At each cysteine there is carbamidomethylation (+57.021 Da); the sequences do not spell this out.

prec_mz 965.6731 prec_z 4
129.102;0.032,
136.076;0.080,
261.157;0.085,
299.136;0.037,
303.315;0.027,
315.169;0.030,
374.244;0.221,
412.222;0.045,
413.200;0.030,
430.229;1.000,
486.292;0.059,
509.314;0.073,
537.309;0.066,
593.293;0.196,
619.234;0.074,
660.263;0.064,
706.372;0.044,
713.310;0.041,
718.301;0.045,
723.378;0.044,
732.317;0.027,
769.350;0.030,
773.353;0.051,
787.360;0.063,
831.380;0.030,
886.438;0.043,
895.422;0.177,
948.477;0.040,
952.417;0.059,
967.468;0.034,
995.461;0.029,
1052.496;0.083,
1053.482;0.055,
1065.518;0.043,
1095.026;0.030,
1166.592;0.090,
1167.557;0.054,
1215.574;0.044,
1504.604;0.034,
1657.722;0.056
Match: IDDCGVLPDDYQVPENAEATPTDEYGDNYEDVLK
How sure: 0.60
Peak identities:
  129.102 y(1)-H2O
  136.076 imm. Y
  660.263 b(6)
  773.353 b(7)
  995.461 y(8)
  1052.496 y(9)
  1215.574 y(10)
  1657.722 y(14)

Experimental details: Enzyme: trypsin. The method of fragmentation was HCD.